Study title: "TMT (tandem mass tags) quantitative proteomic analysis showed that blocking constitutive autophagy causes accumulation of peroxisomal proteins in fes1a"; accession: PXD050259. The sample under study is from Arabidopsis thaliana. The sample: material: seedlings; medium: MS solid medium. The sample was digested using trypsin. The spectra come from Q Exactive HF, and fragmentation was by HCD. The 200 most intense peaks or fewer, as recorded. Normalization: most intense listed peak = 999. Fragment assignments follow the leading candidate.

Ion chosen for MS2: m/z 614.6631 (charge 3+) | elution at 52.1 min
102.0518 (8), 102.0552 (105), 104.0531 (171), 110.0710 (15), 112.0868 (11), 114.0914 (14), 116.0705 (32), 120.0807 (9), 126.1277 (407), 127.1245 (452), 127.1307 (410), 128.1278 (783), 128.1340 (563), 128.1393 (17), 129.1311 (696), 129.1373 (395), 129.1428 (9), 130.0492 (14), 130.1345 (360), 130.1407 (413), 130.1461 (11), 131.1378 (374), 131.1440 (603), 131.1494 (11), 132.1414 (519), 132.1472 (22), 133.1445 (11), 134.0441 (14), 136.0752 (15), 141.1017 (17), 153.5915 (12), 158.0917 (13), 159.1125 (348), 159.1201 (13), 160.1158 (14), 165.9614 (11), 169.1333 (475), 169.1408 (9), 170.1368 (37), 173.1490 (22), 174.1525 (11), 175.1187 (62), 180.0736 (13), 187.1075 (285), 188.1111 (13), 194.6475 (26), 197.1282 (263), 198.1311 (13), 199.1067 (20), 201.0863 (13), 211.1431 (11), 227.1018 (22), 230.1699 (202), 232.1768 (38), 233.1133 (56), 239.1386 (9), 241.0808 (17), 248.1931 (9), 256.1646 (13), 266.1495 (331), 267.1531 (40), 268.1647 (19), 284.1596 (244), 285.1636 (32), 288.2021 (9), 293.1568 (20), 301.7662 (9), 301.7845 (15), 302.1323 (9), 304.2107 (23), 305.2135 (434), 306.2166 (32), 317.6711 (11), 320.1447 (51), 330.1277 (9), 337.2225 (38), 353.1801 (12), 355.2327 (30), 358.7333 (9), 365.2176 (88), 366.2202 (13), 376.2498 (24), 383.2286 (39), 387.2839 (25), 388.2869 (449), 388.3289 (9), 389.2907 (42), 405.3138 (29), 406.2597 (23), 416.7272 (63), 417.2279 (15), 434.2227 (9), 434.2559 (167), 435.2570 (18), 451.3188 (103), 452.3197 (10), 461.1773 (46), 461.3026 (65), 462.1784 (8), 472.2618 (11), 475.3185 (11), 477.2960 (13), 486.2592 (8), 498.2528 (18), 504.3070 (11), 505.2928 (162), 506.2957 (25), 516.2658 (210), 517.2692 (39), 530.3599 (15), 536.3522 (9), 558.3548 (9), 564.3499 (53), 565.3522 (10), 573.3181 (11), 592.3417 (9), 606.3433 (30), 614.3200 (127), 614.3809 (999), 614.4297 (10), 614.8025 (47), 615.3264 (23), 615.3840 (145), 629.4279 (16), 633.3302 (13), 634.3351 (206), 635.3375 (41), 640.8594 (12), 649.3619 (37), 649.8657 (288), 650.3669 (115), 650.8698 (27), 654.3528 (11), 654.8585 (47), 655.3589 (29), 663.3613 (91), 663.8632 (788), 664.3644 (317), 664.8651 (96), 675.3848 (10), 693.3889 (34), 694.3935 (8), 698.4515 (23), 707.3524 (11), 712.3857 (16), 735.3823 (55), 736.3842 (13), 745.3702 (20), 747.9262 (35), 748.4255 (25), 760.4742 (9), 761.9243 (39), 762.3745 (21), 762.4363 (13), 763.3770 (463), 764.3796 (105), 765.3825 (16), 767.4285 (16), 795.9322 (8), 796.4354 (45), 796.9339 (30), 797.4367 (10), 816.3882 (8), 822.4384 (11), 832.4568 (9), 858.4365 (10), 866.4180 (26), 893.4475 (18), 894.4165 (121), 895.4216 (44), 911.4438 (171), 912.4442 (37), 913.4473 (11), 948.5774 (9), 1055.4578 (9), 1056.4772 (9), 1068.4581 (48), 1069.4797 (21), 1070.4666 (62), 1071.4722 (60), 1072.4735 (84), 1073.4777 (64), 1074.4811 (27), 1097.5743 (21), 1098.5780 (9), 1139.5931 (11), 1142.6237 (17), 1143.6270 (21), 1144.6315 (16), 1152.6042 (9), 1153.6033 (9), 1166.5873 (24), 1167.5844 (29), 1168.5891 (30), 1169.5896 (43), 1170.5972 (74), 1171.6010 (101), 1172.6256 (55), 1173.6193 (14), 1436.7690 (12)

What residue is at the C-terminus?
D = aspartate.

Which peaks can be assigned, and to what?
102.0552 immonium E, 104.0531 immonium M, 126.1277 reporter, 127.1245 reporter, 127.1307 reporter, 128.1278 reporter, 128.1340 reporter, 128.1393 reporter, 129.1311 reporter, 129.1373 reporter, 129.1428 reporter, 130.1345 reporter, 130.1407 reporter, 130.1461 reporter, 131.1378 reporter, 131.1440 reporter, 131.1494 reporter, 132.1414 reporter, 132.1472 reporter, 133.1445 reporter, 233.1133 y2, 266.1495 internal PVS-18, 267.1531 internal PVS-18+i, 284.1596 internal PVS, 285.1636 internal PVS+i, 302.1323 y3-18, 305.2135 intact tag, 306.2166 intact tag+i, 320.1447 y3, 330.1277 internal AEE, 383.2286 internal PVSV, 406.2597 a1, 434.2559 b1, 435.2570 b1+i, 477.2960 a2, 498.2528 y5-18, 505.2928 b2, 506.2957 b2+i, 516.2658 y5, 517.2692 y5+i, 606.3433 a3, 629.4279 internal K[+304.2071]PV, 634.3351 b3, 635.3375 b3+i, 654.8585 b6-18^2, 655.3589 b6-18^2+i, 663.8632 b6^2, 664.3644 b6^2+i, 664.8651 b6^2+2i, 675.3848 internal EMK[+304.2071]-18, 693.3889 internal EMK[+304.2071], 694.3935 internal EMK[+304.2071]+i, 712.3857 b7^2, 735.3823 a4, 736.3842 a4+i, 745.3702 b4-18, 760.4742 internal MK[+304.2071]PV, 761.9243 b8^2, 763.3770 b4, 764.3796 b4+i, 765.3825 b4+2i, 796.4354 b9-18^2, 796.9339 b9-18^2+i, 797.4367 b9-18^2+2i, 822.4384 internal EEMK[+304.2071], 866.4180 a5, 894.4165 b5, 895.4216 b5+i

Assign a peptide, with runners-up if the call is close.
[+304.2071]-EAEEMK[+304.2071]PVSVD
Reliability: confident
Alternative assignments: none

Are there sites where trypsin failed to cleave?
Missed cleavages: none.

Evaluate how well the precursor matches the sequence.
The theoretical m/z is 614.6652, which gives an error of -3.4 ppm.

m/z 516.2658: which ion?
The signal at m/z 516.2658 corresponds to y5, namely the last 5 residues (PVSVD), charge 1+.

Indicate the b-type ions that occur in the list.
b1, b2, b3, b4, b5, b6, b7 and b8.